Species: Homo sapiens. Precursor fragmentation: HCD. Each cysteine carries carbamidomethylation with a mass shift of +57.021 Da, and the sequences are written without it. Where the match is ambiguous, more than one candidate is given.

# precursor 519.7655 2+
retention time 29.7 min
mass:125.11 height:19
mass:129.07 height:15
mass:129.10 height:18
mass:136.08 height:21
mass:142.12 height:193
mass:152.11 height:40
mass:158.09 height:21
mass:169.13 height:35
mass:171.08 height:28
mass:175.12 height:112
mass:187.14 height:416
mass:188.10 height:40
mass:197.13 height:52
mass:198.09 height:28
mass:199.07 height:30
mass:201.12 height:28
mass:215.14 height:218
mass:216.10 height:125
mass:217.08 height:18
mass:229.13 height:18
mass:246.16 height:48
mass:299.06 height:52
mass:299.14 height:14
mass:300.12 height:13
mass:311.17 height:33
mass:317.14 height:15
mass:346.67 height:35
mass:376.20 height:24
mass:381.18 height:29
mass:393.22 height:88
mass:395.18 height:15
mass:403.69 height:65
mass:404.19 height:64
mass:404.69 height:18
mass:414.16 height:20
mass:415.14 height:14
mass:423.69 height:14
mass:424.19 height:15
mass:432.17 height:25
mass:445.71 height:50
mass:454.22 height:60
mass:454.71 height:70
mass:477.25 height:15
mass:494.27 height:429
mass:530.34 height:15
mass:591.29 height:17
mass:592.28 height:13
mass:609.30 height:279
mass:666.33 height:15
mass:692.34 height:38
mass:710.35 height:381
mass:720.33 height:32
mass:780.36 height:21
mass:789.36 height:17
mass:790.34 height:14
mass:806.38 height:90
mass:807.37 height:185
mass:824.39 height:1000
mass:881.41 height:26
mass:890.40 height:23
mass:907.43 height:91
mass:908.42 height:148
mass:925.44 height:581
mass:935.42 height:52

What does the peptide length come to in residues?
Residues: 9.

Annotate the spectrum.
- 158.09: y1-17
- 175.12: y1
- 187.14: a2
- 188.10: int TN-28
- 197.13: b2-18
- 198.09: int TN-18
- 199.07: int TD-18
- 215.14: b2
- 216.10: int TN
- 217.08: int TD
- 229.13: y2-17
- 246.16: y2
- 299.14: int TNT-18
- 311.17: b3-18
- 317.14: int TNT
- 346.67: y6-18^2+
- 376.20: y3-17
- 393.22: y3
- 403.69: y7-18^2+
- 404.19: y7-17^2+
- 454.22: y8-18^2+
- 454.71: y8-17^2+
- 477.25: y4-17
- 494.27: y4
- 591.29: y5-18
- 592.28: y5-17
- 609.30: y5
- 692.34: y6-18
- 710.35: y6
- 806.38: y7-18
- 807.37: y7-17
- 824.39: y7
- 907.43: y8-18
- 908.42: y8-17
- 925.44: y8

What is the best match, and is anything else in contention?
ITNTDTFAR
Estimated confidence: firm, 99%

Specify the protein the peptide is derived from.
Ras-related protein Rab-5C (RAB5C, P51148), residues 103 to 111.